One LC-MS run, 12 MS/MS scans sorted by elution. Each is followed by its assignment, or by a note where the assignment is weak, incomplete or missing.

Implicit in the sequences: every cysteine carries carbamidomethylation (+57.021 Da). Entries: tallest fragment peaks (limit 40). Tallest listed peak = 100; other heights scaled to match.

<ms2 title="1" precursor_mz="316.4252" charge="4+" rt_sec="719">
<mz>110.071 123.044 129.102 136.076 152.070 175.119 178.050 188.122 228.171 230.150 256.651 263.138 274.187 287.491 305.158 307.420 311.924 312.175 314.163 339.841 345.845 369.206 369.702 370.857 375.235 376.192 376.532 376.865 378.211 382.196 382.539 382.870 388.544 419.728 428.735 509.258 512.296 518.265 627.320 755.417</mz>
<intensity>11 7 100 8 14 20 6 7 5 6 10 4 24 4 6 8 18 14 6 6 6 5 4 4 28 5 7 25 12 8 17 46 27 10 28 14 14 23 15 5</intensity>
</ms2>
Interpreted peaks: nothing assigned
Hits: unknown

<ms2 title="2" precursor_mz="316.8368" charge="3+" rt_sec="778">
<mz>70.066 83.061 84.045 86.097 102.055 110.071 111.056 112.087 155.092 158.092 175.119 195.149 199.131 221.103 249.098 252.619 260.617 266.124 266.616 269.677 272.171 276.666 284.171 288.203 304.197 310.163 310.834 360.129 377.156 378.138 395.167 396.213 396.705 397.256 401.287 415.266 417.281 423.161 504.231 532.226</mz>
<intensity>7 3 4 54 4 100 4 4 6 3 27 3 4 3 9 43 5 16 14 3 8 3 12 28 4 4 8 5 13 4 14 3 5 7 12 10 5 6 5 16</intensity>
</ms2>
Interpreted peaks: nothing assigned
Hits: unknown

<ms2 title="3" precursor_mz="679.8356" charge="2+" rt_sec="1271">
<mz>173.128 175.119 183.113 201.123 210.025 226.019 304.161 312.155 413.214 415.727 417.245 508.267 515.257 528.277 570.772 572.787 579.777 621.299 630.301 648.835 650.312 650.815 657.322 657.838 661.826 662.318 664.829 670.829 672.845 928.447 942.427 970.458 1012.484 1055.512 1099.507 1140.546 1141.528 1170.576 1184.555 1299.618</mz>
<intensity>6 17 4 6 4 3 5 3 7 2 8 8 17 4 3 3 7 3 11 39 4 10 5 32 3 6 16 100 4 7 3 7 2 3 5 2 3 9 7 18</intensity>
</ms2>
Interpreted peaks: y1 175.12, y2 304.16, y3 417.25, b6 942.43, b7 1055.51, b8 1184.56, b4-H2O^2 312.16, parent-H2O^2 670.83
Hits: {"RY(ph)IKDWLER": "very weak"}

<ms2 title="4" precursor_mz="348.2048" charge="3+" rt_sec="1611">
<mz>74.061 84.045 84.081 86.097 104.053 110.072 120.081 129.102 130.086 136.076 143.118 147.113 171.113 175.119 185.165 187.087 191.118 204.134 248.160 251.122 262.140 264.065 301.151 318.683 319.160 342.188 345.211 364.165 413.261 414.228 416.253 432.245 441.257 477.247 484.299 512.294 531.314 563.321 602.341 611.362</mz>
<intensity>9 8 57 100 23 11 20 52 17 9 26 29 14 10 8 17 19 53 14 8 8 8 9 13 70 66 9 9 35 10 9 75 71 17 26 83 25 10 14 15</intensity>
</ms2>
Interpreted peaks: y1 147.11, y1^2 74.06, y2 204.13, y3 319.16, y4 432.25, y5 531.31, b4 342.19, b5 441.26, b6 512.29, b7 611.36, y1-H2O 129.10, y1-NH3 130.09, y3-H2O 301.15, a5 413.26, a6 484.30, internal-VA-CO 143.12, internal-VA 171.11, K-NH3 immonium 84.08, L/I immonium 86.10
Hits: {"RGAGVAVLN(deam)GK": "very strong"}
Mods: deamidation on N9; Intensity explained: 77%; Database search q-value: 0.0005; Species: Homo sapiens

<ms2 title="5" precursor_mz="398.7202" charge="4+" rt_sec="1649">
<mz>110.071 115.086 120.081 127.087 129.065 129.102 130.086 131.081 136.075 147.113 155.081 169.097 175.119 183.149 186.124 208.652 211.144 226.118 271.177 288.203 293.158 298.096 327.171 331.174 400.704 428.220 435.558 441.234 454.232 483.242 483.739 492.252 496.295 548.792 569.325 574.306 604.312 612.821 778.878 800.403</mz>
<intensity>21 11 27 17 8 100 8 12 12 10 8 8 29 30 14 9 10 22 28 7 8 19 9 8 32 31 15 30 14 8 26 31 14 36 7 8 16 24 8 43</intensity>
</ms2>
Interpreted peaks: y1 175.12, y7^2 428.22, y8^2 492.25, y9^2 548.79, y10^2 612.82, y11^3 441.23, b2 271.18, y5-NH3^2 327.17, y8-NH3^2 483.74, y10-NH3^2 604.31, b2-H2O^2 127.09, internal-PQ 226.12, H immonium 110.07
Hits: {"VK(carb)PQLQNAHAMRR": "weak", "(carb)-VKPQLQNAHAMRR": "weak"}
Species: Homo sapiens

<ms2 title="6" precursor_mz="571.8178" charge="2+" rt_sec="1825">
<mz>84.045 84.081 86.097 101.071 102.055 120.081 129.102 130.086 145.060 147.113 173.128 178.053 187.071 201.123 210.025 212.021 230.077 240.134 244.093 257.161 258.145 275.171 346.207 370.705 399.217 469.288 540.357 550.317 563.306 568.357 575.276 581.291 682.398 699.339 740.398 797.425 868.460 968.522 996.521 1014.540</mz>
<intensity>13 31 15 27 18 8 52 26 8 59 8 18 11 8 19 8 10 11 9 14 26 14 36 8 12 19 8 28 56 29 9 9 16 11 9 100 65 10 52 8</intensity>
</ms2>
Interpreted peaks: y1 147.11, y2 275.17, y3 346.21, y5 575.28, b4 469.29, b5 568.36, b6 682.40, b7 797.43, b7^2 399.22, b8 868.46, b9 996.52, y1-H2O 129.10, y1-NH3 130.09, y2-H2O 257.16, y2-NH3 258.15, a5 540.36, a9 968.52, parent-NH3^2 563.31, internal-DA 187.07, internal-ND 230.08, Q-NH3 immonium 84.05, K-NH3 immonium 84.08, L/I immonium 86.10, Q immonium 101.07
Hits: {"(carb)-GRVLVNDAQK": "weak"}

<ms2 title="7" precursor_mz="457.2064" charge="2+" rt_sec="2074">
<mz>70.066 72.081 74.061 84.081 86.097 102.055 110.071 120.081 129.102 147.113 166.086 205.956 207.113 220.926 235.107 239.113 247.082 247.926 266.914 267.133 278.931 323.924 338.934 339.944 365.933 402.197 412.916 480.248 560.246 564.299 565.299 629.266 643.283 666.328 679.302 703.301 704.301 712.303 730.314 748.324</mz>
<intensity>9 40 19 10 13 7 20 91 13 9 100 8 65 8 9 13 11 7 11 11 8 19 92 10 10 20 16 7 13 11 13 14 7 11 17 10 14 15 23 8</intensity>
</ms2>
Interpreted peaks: y1 166.09, y2 267.13, y6 679.30, b2 235.11, b5 560.25, b7 748.32, b6-H2O 629.27, b7-H2O 730.31, a2 207.11, internal-TH 239.11, T immonium 74.06, H immonium 110.07, F immonium 120.08
Hits: {"SFTHSSTF": "strong"}
Mods: none; Intensity explained: 50%; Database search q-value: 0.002

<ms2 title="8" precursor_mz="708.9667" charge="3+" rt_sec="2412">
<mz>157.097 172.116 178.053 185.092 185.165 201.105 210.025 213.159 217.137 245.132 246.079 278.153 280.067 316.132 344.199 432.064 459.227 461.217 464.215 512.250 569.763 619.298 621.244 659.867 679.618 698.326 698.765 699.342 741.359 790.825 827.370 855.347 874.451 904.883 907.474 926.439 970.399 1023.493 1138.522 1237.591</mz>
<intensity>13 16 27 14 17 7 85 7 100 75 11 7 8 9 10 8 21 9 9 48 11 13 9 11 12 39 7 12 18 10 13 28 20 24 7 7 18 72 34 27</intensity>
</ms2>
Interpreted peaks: y4 461.22, y5 621.24, y11^2 698.77, y13^2 790.83, y14^2 855.35, y15^2 904.88, y16^2 970.40, y17^3 679.62, b2 185.09, b3 316.13, a2 157.10
Hits: {"SPMVEALCENKEDCPCGK with an M+1 precursor": "strong"}
Mods: only the fixed ones; Intensity explained: 17%; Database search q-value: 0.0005; Species: Homo sapiens

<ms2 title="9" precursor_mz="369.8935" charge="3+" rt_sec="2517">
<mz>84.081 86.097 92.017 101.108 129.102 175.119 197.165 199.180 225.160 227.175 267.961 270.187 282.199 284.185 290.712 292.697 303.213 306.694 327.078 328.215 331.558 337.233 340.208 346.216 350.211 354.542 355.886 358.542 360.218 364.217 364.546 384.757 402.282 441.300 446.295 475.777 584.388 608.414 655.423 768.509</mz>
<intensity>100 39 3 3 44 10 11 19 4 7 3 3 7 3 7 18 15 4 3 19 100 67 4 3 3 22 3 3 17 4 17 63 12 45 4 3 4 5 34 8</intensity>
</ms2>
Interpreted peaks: y1 175.12, y2 303.21, y3 402.28, y5-H3PO4 584.39, y5-H3PO4^2 292.70, y6-H3PO4 655.42, y6-H3PO4^2 328.22, y7-H3PO4 768.51, y7-H3PO4^2 384.76, y8-H3PO4^2 441.30, b2-NH3 225.16, b6-H3PO4 608.41, a1 101.11, parent-H3PO4^3 337.23, parent-NH3^3 364.22, internal-LL-CO 199.18, internal-LL 227.18, K-NH3 immonium 84.08, L/I immonium 86.10
Hits: {"KLLAS(ph)LVKR": "very strong"}
Mods: phosphorylation on S5; Intensity explained: 64%; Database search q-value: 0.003; Species: Homo sapiens

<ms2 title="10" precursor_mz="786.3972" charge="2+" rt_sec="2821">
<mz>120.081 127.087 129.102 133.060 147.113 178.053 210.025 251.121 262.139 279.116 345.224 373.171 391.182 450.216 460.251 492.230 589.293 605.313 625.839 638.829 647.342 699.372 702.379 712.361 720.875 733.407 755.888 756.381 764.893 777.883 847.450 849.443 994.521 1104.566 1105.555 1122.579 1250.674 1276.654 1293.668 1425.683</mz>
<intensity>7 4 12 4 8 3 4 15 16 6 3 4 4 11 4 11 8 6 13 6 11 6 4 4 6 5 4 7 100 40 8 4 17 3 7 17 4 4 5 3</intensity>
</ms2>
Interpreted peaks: y1 147.11, y2 262.14, y3 391.18, y4 492.23, y5 605.31, y6 733.41, y7 847.45, y8 994.52, y9 1122.58, y10 1293.67, y10^2 647.34, y11^2 720.88, b2 279.12, b3 450.22, b11 1425.68, y1-H2O 129.10, y3-H2O 373.17, y9-H2O 1104.57, y9-NH3 1105.56, y10-NH3 1276.65, y10-NH3^2 638.83, y11-NH3^2 712.36, a2 251.12, parent-NH3^2 777.88, F immonium 120.08
Hits: {"MFK(carb)QFNKLTEDK": "strong"}
Mods: carbamylation on K3; Intensity explained: 58%; Species: Homo sapiens

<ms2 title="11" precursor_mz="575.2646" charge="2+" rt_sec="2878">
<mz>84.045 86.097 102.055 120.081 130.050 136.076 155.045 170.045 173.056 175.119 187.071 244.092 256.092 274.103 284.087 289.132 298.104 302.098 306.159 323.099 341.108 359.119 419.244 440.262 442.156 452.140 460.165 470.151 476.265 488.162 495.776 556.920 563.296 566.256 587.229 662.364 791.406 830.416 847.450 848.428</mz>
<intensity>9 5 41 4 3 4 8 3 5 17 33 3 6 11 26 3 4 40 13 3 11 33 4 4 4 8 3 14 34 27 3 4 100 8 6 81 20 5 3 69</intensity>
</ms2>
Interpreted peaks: y1 175.12, y2 306.16, y3 419.24, y4 476.27, y5 563.30, y6 662.36, y7 791.41, y8 848.43, b2 173.06, b3 302.10, b4 359.12, b5 488.16, b6 587.23, y2-NH3 289.13, y8-H2O 830.42, b2-H2O 155.05, b3-H2O 284.09, b4-H2O 341.11, b5-H2O 470.15, a3 274.10, a5 460.17, parent-H2O^2 566.26, internal-GE 187.07, internal-GEG 244.09, E-H2O immonium 84.05, L/I immonium 86.10, E immonium 102.06
Hits: {"(fo)-SGEGEVSGLMR": "moderate", "S(fo)GEGEVSGLMR": "very weak"}
Species: Homo sapiens

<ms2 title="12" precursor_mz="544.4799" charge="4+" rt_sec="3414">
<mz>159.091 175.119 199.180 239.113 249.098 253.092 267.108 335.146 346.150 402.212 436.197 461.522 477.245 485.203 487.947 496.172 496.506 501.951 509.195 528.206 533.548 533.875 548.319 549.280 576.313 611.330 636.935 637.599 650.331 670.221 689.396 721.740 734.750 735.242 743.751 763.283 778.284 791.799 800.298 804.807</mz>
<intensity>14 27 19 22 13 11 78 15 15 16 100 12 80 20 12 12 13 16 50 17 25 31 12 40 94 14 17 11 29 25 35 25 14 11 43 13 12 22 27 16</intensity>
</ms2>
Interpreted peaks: y1 175.12, y2 335.15, y3 436.20, y4 549.28, y5 650.33, y10^2 670.22, y11^2 743.75, y12^2 800.30, b2 267.11, b4 477.25, b5 576.31, b6 689.40, b12^2 763.28, y11-H2O^2 734.75, y11-NH3^2 735.24, b2-H2O 249.10, b3-H2O 346.15, b13-H2O^2 804.81, a2 239.11, a5 548.32
Hits: {"HEPLVLFCESCDTLTCR with a calcium ion in place of two protons (+37.947 Da); the site is not settled": "strong"}
Species: Homo sapiens

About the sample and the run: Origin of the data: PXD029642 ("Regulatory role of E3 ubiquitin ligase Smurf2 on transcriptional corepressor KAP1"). Sample source (organism): Homo sapiens. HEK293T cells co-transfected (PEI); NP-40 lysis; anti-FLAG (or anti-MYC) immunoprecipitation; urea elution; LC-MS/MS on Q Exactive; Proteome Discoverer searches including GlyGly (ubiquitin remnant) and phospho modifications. Sample conditions: strain: HEK293T; material: cells; genotype: FLAG-KAP1 overexpression. Protease used: trypsin. Spectra were acquired by HCD fragmentation; the instrument was Q Exactive.